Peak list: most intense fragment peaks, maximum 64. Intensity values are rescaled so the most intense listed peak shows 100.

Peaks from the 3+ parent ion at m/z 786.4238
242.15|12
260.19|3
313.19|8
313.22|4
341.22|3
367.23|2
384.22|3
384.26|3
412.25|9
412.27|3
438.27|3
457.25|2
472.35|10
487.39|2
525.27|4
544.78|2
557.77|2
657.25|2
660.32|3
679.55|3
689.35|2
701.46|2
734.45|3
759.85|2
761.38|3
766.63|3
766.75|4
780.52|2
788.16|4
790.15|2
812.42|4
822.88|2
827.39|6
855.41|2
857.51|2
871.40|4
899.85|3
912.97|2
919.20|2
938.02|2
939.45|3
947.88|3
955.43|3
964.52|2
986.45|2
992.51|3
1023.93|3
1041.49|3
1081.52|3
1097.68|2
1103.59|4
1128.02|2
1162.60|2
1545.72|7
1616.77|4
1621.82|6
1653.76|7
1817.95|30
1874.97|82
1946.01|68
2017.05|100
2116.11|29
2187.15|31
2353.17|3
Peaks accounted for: y2 at 260.19, y4 at 472.35, y6 at 734.45, y8 at 964.52, y14 at 1621.82, y16 at 1817.95, y17 at 1874.97, y18 at 1946.01, y19 at 2017.05, y20 at 2116.11, y21 at 2187.15, b3 at 242.15, b4 at 341.22, b5 at 412.25, b17^2 at 812.42, a4 at 313.22, a5 at 384.26, int AVAA at 313.19
Rank 1: AVAVAAGPVEAAEEKTEFDVILK
ID confidence: high
Modifications: none; Molecular formula: C106H173N25O35; Theoretical neutral mass: 2356.2526 Da; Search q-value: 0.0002; Protein match: Large ribosomal subunit protein bL12 (rplL, P0A7K4); Termini: one end was not made by the enzyme; Order taken from the database: A1-V2, P8-V9, E10-K15, T16-E17, F18-D19, V20-I21, L22-K23

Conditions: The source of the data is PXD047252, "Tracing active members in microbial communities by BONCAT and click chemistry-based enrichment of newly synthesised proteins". The study covers Saccharomyces cerevisiae and Escherichia coli str. K-12 substr. W3110. Recorded for this sample: extract: newly synthesised protein eluate (amino acid-blocked streptavidin beads). The peptides result from digestion with trypsin. The mass spectrometer was Bruker Daltonics timsTOF series.